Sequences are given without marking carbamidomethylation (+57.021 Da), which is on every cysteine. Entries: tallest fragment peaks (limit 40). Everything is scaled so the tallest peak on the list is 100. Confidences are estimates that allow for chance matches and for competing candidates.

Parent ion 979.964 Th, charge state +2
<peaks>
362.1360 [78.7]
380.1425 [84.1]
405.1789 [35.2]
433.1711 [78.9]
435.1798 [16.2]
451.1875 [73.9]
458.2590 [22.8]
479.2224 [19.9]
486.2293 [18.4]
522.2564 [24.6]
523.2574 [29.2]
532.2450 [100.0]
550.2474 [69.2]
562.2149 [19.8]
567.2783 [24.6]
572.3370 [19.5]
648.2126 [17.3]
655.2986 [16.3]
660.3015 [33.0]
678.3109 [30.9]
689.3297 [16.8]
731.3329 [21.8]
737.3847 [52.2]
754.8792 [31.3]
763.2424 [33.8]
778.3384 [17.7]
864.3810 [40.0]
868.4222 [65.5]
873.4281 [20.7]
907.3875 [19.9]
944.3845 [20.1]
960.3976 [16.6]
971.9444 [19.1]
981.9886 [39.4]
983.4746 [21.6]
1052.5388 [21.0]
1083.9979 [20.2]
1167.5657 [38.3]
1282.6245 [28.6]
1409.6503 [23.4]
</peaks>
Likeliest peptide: ESYAVQNDAIMNFETVK
Confidence: 0.99
Mods: none; Cleavages seen: 8 of 16; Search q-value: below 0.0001; Source protein: Heavy metal tolerance protein (hmt1, Q02592); Position in protein: 442-458; Protein's organism: Schizosaccharomyces pombe; Precursor neutral mass: 1957.913 Da
Labelled peaks: b3-H2O+ at 362.14 | b3+ at 380.14 | b4-H2O+ at 433.17 | b4+ at 451.19 | y4-H2O+ at 458.26 | a5+ at 522.26 | b5-H2O+ at 532.25 | b5+ at 550.25 | b6-H2O+ at 660.30 | b6+ at 678.31 | y6+ at 737.38 | y13++ at 754.88 | y7+ at 868.42 | b8+ at 907.39 | b9-H2O+ at 960.40 | y9+ at 1052.54 | y10+ at 1167.57 | y12+ at 1409.65

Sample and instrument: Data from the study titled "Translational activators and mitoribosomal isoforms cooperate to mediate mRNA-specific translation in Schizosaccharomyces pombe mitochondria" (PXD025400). Taxon: Schizosaccharomyces pombe 927. The study identifies translational activators (Cbp7, Cbp8) and partners controlling Cytb and Cox1 synthesis in fission yeast mitochondria. cMyc-tagged Cbp7, Mrh5 and Ppr4 were immunoprecipitated from mitochondrial extracts, with an untagged wild type as control, and co-purifying proteins were identified by LC-MS/MS. Sample conditions: material: mitochondria; extract: anti-cMyc immunoprecipitate. Proteolysis was carried out with trypsin. Which instrument? timsTOF Pro.